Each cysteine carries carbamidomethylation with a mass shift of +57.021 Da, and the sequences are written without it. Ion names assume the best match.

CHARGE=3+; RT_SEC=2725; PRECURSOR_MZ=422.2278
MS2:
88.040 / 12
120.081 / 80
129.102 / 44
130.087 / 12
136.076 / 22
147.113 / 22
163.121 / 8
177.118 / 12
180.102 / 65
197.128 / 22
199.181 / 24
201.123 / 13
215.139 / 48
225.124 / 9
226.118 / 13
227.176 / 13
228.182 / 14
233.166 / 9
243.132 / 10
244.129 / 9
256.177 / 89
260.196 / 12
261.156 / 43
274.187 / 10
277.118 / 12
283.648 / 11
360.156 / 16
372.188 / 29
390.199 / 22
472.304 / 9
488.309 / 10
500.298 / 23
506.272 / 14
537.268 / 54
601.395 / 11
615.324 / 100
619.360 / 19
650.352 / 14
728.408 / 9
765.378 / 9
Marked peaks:
147.11  y1 +K
261.16  y2 +N
390.20  y3 +E
537.27  y4 +F
650.35  y5 +L
765.38  y6 +D
256.18  b2 +RV
177.12  b3^2 +P
500.30  b4 +F
615.32  b5 +D
728.41  b6 +L
129.10  y1-H2O
130.09  y1-NH3
244.13  y2-NH3
372.19  y3-H2O
120.08  b2-NH3^2
228.18  a2
472.30  a4
197.13  internal VP
277.12  internal FE
360.16  internal PFD
88.04  immonium D
Proposed peptide: RVPFDLFENK
Match probability: 0.99
Modified residues: none; Theoretical neutral mass: 1263.6612 Da; Matched intensity: 67%; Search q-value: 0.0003; Protein's organism: Psylliodes chrysocephalus; Measured neutral mass: 1263.662 Da; Order taken from the database: R1-V2

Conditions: This sample is of Psylliodes chrysocephalus origin. Experimental condition: material: whole body, adult females (pool of 4). Peptides were generated by digestion with trypsin. Peptides were fragmented with HCD and the spectra were recorded on Q Exactive.